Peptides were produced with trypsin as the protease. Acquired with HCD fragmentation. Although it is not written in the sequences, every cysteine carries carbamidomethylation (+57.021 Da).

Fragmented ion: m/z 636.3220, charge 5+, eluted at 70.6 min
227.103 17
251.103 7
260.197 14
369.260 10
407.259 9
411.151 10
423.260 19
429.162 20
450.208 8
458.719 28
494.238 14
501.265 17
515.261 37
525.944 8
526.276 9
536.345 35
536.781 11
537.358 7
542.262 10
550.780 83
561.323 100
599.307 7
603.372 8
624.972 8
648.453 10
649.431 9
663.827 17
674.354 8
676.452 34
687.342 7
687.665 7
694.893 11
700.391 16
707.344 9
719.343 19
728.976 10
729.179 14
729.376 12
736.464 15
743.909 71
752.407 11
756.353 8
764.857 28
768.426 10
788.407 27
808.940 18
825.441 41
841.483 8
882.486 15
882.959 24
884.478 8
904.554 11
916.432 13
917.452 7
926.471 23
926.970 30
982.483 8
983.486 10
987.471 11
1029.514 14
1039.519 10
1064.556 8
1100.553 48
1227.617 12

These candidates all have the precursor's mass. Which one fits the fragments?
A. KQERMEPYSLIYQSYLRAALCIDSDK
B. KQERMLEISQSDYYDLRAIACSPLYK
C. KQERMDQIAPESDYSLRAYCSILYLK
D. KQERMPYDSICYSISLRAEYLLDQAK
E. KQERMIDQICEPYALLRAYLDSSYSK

KQERMDQIAPESDYSLRAYCSILYLK, choice C. The b and y ions that match come to 1 for A, 2 for B, 21 for C, 1 for D and 5 for E.

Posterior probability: 99%
Fragment assignments: 550.78 [b(9)²⁺] | 743.91 [y(12)²⁺] | 1100.55 [b(9)] | 825.44 [y(13)²⁺] | 515.26 [b(8)²⁺] | 536.35 [y(4)] | 926.97 [y(15)²⁺ iso1] | 458.72 [b(7)²⁺] | 764.86 [b(13)²⁺] | 882.96 [y(14)²⁺] | 926.47 [y(15)²⁺] | 429.16 [int PESD] | 423.26 [y(3)] | 227.10 [int PE] | 663.83 [b(11)²⁺] | 700.39 [y(11)²⁺] | 736.46 [y(6)] | 1029.51 [b(8)] | 260.20 [y(2)] | 916.43 [b(7)] | 542.26 [b(9)-NH3²⁺] | 1039.52 [y(17)²⁺] | 649.43 [y(5)] | 707.34 [b(12)²⁺] | 450.21 [b(7)-NH3²⁺] | 982.48 [y(16)-NH3²⁺] | 251.10 [int YS] | 599.31 [b(10)²⁺]